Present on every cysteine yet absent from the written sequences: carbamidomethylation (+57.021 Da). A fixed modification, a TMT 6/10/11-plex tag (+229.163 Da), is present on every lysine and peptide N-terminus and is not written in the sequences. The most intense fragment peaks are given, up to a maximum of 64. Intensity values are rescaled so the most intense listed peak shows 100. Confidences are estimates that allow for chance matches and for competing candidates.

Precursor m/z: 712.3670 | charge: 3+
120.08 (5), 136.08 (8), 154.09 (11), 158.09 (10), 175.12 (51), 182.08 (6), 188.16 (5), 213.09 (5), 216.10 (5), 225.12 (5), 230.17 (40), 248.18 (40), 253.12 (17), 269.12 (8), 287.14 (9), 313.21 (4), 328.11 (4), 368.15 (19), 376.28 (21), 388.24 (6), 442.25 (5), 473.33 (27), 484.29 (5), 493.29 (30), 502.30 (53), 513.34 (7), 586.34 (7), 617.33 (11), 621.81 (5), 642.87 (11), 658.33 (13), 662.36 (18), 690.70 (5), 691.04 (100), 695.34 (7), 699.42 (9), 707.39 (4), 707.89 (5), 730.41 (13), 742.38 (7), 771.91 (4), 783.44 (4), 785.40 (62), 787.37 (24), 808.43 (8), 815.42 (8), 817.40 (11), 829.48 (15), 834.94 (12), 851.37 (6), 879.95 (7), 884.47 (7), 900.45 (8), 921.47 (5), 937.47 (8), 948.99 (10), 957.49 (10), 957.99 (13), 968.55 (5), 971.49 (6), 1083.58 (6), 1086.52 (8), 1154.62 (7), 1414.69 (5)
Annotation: 175.12: y1 +R | 502.30: y4 +VVE | 617.33: y5 +D | 730.41: y6 +L | 829.48: y7 +V | 493.29: y8^2+ +R | 642.87: y11^2+ +LAD | 707.39: y12^2+ +E | 771.91: y13^2+ +E | 815.42: y14^2+ +S | 879.95: y15^2+ +E | 851.37: b5 | 817.40: b12^2+ | 158.09: y1-NH3 | 287.14: y2-NH3 | 484.29: y4-H2O | 968.55: y8-NH3 | 1083.58: y9-NH3 | 1154.62: y10-NH3 | 442.25: b2-CH4SO | 658.33: b4-CH4SO | 787.37: b5-CH4SO | 900.45: b6-CH4SO | 971.49: b7-CH4SO | 1086.52: b8-CH4SO | 691.04: parent-CH4SO^3+ | 230.17: intact tag | 707.89: y12^2+ M+1
Match: M(+15.99)ESEELADRVLDVVER
Confidence in the match: near certain
Mods: oxidation on M1
Matched intensity: 54%
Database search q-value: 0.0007
Protein: Ectonucleoside triphosphate diphosphohydrolase 1 (ENTPD1, P49961)
Precursor neutral mass: 2134.079 Da
Residues whose order the peaks leave open: L6-D8, V13-E15

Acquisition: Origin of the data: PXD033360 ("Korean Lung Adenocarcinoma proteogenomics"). The sample was taken from Homo sapiens. Sample details: material: lung tissue; clinical group: never-smoker lung adenocarcinoma without EGFR or ALK alteration; extract: tryptic peptides, high-pH reversed-phase fraction, global proteome; fraction: 6. Peptides were produced with trypsin as the protease. Fragmentation: HCD; instrument: Q Exactive.